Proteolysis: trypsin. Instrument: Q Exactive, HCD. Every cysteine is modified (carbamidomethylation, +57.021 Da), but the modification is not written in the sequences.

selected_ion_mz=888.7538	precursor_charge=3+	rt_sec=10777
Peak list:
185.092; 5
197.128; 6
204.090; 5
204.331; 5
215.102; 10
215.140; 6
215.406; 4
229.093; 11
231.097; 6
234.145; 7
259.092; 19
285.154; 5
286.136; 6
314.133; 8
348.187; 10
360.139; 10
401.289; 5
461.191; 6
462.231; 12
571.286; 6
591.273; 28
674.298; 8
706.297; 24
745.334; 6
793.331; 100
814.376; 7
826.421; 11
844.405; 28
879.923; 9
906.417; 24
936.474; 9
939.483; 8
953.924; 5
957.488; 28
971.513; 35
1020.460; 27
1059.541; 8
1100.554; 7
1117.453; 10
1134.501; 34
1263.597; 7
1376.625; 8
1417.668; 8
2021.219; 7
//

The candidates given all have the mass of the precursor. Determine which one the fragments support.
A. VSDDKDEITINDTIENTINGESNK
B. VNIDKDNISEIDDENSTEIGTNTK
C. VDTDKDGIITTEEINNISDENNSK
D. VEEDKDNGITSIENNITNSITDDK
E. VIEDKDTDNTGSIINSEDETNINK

C = VDTDKDGIITTEEINNISDENNSK. The b and y ions that match come to 1 for A, 0 for B, 16 for C, 0 for D and 0 for E.

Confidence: very strong, 99%
Interpreted peaks: 197.128: IT-H2O internal, 215.102: b(2), 215.140: IT internal, 229.093: NN internal, 231.097: TE internal, 234.145: y(2), 259.092: EE internal, 348.187: y(3), 360.139: TEE internal, 461.191: TTEE internal, 462.231: y(4), 571.286: b(11)-H2O++, 591.273: y(5), 674.298: b(6), 706.297: y(6), 793.331: y(7), 844.405: b(8), 879.923: b(16)++, 906.417: y(8), 939.483: b(9)-H2O, 957.488: b(9), 1020.460: y(9), 1134.501: y(10), 1376.625: y(12), 1417.668: b(13)